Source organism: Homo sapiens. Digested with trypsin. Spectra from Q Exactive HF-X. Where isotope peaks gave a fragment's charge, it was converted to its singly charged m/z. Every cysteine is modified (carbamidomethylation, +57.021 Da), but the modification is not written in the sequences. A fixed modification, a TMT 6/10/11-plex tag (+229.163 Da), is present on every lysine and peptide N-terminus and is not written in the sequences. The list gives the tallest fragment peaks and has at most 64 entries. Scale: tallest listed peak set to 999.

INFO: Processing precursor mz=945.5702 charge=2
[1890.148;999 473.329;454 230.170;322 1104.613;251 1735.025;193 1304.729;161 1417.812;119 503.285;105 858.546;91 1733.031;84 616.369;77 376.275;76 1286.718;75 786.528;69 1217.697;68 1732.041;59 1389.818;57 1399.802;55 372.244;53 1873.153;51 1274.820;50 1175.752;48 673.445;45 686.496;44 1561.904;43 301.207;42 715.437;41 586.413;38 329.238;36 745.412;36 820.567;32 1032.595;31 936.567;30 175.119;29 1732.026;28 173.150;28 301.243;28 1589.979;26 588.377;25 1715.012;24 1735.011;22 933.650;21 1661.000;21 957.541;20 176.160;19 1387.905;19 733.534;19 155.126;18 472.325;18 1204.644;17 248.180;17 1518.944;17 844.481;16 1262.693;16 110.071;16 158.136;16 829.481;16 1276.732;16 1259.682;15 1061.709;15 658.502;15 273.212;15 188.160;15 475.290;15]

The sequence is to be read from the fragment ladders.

The precursor sits at m/z 945.5702 with charge 2+, so the neutral mass is 1889.126 Da.

y ions: C-terminus first, starting mass water plus a proton (19.018):
y1 376.275: +357.257 = K(+229.16)
y2 473.329: +97.054 = P
y3 586.413: +113.084 = L/I
y4 673.445: +87.032 = S
y5 786.528: +113.083 = L/I
y7 1032.595: +246.067 = tentatively D + M, order unknown
y9 1204.644: +172.049 = tentatively D + G, order unknown
y10 1561.904: +357.260 = K(+229.16)
From the final y ion to the full peptide (MH+): 328.23 = V with the terminal +229.16

b series | from N-terminus | start H+ (1.007):
b1 329.238: +328.231 = V with the terminal +229.16
b2 686.496: +357.258 = K(+229.16)
b4 858.546: +172.050 = tentatively D + G, order unknown
b6 1104.613: +246.067 = tentatively D + M, order unknown
b7 1217.697: +113.084 = L/I
b8 1304.729: +87.032 = S
b9 1417.812: +113.083 = L/I
What is left from the last b ion to MH+ less water: 454.31 = tentatively K(+229.16) + P, order unknown

Sequence with mass gaps: VK(172.050 Da)(246.067 Da)LSLPK. L stands for leucine or isoleucine, which have the same mass.

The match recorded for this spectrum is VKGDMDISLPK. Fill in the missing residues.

172.050 = GD (calculated 172.048)
246.067 = MD (calculated 246.067)
Whole peptide: calculated 1889.126 Da, measured 1889.126.

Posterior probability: 0.99
Fragment ions: cleaved tag 230.170 | a1 301.243 | b1 329.238 | y1 376.275 | y2 473.329 | y3 586.413 | a2 658.502 | y4 673.445 | b2 686.496 | y5 786.528 | b4 858.546 | prec-H2O(2+) 936.567 | y7 1032.595 | b6 1104.613 | y9 1204.644 | b7 1217.697 | a8 1276.732 | b8-H2O 1286.718 | b8 1304.729 | a9 1389.818 | b9-H2O 1399.802 | b9 1417.812 | y10 1561.904